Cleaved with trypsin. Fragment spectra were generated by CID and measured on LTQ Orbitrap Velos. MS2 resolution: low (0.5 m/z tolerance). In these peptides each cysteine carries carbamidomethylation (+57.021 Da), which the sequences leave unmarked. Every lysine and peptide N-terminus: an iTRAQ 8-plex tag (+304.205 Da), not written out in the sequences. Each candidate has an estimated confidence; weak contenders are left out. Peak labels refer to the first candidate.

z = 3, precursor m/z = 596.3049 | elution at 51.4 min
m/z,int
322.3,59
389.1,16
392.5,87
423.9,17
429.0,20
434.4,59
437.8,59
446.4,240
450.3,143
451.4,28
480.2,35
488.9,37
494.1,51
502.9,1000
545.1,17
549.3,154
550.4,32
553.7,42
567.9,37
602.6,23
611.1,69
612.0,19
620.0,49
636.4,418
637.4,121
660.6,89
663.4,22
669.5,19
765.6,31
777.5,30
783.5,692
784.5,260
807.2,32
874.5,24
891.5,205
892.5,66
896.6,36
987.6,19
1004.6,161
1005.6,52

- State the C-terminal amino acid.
  The residue is arginine (R).

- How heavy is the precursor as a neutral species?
  1785.893 Da, the result of (m/z minus 1.00728) times 3.

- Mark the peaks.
  322.3: y2+
450.3: y3+
636.4: y5+
783.5: y6+
392.5: y6++
896.6: y7+
434.4: b1+
663.4: b3+
777.5: b4+
891.5: b5+
446.4: b5++
1004.6: b6+
502.9: b6++
807.2: b11++
874.5: b5-NH3+
660.6: b9-H2O++
549.3: b2+ or y4+
451.4: y3+ 13C
637.4: y5+ 13C
784.5: y6+ 13C
892.5: b5+ 13C
1005.6: b6+ 13C

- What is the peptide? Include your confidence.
  EDNNNLFSVQFR (confidence 99%)

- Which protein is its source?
  Presequence protease, mitochondrial (Pitrm1, A0A0G2K6D5, Rattus norvegicus), residues 81 to 92.

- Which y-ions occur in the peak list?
  y2, y3, y5, y6 and y7.

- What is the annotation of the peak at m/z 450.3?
  The peak at m/z 450.3 is y3+: the last 3 residues (QFR), charge 1+.